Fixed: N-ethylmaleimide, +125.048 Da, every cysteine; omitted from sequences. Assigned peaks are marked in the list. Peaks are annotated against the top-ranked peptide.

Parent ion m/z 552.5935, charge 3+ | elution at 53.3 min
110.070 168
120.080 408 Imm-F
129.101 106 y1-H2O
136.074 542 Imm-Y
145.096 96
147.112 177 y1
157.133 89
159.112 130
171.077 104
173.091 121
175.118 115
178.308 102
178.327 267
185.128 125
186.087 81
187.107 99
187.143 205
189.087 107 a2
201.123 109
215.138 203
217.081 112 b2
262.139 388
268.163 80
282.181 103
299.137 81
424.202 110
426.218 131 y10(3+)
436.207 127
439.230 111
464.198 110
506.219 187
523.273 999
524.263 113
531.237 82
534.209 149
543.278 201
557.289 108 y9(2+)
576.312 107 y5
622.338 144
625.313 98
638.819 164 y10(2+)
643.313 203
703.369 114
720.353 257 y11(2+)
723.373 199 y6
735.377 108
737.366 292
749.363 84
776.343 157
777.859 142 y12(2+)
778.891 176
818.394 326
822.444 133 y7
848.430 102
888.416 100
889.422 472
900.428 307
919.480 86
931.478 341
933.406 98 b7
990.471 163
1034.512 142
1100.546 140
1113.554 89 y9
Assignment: TDYYYQVFSADRK, very high
Precursor error: -2.5 ppm
Explained intensity: 26%
Cleavages seen: 8 of 12
Species: Rhodotorula toruloides
Precursor neutral mass: 1654.759 Da
Termini: one end was not made by the enzyme
Residues whose order the peaks leave open: Y5-Q6, S9-R12

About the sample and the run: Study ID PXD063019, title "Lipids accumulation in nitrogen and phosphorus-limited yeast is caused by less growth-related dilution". Species in the dataset: Yarrowia lipolytica and Rhodotorula toruloides. The sample: strain: IFO0880; material: cells; method: label-free data-dependent acquisition, Orbitrap Fusion Lumos. Proteins were cut into peptides with trypsin. The spectra were recorded with HCD fragmentation.